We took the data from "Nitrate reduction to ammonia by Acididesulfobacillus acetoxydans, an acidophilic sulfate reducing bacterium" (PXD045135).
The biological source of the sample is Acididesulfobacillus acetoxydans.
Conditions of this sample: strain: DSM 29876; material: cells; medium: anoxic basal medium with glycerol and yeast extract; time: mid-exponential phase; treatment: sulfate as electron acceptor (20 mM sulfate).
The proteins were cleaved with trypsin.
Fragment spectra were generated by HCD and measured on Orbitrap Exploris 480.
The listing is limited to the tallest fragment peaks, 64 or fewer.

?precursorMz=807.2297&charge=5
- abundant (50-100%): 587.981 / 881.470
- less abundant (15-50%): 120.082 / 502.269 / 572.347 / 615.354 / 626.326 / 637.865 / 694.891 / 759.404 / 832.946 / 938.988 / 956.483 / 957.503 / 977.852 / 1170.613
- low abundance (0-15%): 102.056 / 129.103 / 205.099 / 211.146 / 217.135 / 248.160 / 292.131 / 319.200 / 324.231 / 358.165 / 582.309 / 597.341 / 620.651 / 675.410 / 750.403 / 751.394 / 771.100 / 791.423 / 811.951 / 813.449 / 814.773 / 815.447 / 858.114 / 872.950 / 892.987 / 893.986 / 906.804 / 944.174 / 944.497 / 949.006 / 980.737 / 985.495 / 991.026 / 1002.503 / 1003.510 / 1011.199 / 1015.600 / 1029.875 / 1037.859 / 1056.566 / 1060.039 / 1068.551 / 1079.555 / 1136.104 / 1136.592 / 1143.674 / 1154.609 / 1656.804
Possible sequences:
#1 FGSPLITNDGVTIAREIELEDPFENMGAQLVKEVATK | highly likely
Formula: C178H287N45O59S; Calculated monoisotopic mass: 4031.0561 Da; Intensity explained: 73%; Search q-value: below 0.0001; Source protein: Chaperonin GroEL (groEL, A0A8S0XW11); Stretches of unproven order: F1-G2, P4-L5, T7-D9, I13-I17, G27-A28, Q29-V31, K32-V34, T36-K37
Fragment assignments: imm(E) at 102.056, imm(F) at 120.082, y1-H2O at 129.103, b2 at 205.099, int. PL at 211.146, y2 at 248.160, b3 at 292.131, y3 at 319.200, int. PLI at 324.231, int. LED at 358.165, b5 at 502.269, y11^2+ at 572.347, y16^3+ at 587.981, b6-H2O at 597.341, b6 at 615.354, y17^3+ at 626.326, y12^2+ at 637.865, y6 at 675.410, y13^2+ at 694.891, y14-H2O^2+ at 750.403, y14^2+ at 759.404, y15^2+ at 832.946, y16-NH3^2+ at 872.950, y16^2+ at 881.470, b17^2+ at 892.987, y17^2+ at 938.988, y25^3+ at 944.174, b18-NH3^2+ at 949.006, b18^2+ at 957.503, y26^3+ at 977.852, b10 at 1002.503, y18^2+ at 1003.510, y9 at 1015.600, y28^3+ at 1029.875, y19^2+ at 1060.039, b21^2+ at 1136.104, y11 at 1143.674